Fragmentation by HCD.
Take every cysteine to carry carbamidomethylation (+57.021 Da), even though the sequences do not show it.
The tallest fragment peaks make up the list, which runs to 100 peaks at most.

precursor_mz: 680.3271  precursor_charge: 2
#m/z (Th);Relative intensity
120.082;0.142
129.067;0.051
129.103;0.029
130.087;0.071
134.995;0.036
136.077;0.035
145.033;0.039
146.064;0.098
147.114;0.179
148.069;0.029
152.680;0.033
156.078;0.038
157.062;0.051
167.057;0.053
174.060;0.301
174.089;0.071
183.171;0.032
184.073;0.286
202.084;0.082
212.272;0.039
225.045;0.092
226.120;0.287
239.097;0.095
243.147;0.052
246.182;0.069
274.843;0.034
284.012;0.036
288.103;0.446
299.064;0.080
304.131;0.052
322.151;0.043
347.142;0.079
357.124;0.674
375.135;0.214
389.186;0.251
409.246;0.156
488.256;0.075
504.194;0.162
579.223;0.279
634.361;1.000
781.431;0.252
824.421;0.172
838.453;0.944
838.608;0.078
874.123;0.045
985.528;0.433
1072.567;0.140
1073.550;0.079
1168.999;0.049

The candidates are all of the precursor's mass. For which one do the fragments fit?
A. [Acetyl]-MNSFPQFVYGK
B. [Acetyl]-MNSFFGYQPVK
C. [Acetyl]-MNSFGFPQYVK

Choice C ([Acetyl]-MNSFGFPQYVK). b and y ions that find a matching peak: 7 for A, 9 for B and 12 for C.

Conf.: very high, 99%
Ions assigned: 634.361 [y5] | 838.453 [y7] | 357.124 [b3-H2O] | 288.103 [b2] | 985.528 [y8] | 174.060 [b1] | 226.120 [internal PQ] | 184.073 [internal NS-H2O] | 579.223 [b5] | 781.431 [y6] | 389.186 [internal PQY] | 375.135 [b3] | 147.114 [y1] | 504.194 [b4-H2O] | 409.246 [y3] | 120.082 [immonium F] | 1072.567 [y9] | 146.064 [a1] | 202.084 [internal NS] | 347.142 [a3] | 488.256 [internal PQYV] | 174.089 [internal NS-CO] | 130.087 [y1-NH3] | 246.182 [y2] | 136.077 [immonium Y] | 129.103 [y1-H2O]